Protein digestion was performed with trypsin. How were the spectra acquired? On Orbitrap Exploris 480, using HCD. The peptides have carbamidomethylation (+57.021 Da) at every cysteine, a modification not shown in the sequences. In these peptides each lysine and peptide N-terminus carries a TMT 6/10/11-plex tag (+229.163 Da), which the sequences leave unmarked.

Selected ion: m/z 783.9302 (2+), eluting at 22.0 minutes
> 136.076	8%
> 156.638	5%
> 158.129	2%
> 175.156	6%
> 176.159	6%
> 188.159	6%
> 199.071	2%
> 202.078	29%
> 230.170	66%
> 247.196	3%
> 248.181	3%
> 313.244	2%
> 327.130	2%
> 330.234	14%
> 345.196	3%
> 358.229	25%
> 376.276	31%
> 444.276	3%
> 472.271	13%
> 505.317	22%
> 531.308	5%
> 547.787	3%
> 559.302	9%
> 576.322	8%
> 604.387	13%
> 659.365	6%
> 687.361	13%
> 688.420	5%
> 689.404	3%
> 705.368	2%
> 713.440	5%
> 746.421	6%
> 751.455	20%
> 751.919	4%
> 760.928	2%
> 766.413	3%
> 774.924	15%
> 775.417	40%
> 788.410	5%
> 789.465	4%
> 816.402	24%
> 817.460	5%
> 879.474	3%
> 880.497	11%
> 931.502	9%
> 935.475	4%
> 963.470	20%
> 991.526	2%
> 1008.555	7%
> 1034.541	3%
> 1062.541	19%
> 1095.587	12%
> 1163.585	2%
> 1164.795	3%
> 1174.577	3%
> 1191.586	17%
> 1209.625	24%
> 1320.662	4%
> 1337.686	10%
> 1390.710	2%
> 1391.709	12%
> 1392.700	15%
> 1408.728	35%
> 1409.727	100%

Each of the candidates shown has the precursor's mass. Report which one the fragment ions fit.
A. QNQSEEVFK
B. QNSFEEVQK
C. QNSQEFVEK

Answer: C
Matched b and y ions: 10 for A, 8 for B and 16 for C.

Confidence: 99%
Assignments: 376.276 -> y1; 505.317 -> y2; 604.387 -> y3; 751.455 -> y4; 880.497 -> y5; 1008.555 -> y6; 1095.587 -> y7; 1209.625 -> y8; 358.229 -> b1; 472.271 -> b2; 559.302 -> b3; 687.361 -> b4; 816.402 -> b5; 963.470 -> b6; 1062.541 -> b7; 1191.586 -> b8; 991.526 -> y6-NH3; 330.234 -> a1; 444.276 -> a2; 531.308 -> a3; 659.365 -> a4; 788.410 -> a5; 935.475 -> a6; 1034.541 -> a7; 1163.585 -> a8; 774.924 -> p-H2O^2+; 775.417 -> p-NH3^2+; 230.170 -> tag ion